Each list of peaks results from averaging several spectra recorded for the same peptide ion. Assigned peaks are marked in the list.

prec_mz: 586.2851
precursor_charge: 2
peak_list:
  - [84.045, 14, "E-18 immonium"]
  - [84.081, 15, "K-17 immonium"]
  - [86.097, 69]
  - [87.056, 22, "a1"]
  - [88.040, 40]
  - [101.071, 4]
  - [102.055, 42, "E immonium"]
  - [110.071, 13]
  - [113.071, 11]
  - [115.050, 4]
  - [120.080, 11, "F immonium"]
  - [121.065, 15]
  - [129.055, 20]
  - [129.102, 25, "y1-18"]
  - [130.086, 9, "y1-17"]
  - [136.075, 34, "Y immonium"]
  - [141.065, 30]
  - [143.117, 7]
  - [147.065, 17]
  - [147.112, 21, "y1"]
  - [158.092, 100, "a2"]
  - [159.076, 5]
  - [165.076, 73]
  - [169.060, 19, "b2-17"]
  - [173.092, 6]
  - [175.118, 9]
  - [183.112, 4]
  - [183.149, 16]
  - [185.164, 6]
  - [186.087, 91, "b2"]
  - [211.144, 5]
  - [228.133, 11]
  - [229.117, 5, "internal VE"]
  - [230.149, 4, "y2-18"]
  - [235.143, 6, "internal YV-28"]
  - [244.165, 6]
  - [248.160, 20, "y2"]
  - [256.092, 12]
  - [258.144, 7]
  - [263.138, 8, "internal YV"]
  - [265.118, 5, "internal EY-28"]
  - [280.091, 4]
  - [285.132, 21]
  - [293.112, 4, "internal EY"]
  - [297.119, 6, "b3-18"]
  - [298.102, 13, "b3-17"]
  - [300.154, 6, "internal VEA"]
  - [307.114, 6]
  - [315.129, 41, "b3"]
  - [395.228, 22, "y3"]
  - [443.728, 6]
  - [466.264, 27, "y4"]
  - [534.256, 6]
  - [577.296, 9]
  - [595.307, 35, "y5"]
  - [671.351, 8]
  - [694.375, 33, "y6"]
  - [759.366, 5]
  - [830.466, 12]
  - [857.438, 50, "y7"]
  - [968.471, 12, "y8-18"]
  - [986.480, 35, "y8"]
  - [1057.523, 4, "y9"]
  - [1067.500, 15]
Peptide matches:
1. NAEYVEAFTK | 99%
Chemical formula: C53H78N12O18
Share of listed intensity explained: 61%
Backbone bonds with an ion: 9 of 9
Organism: Escherichia coli
Order not fixed by the main ion series: none

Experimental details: Sample from Escherichia coli. Frag. method: HCD.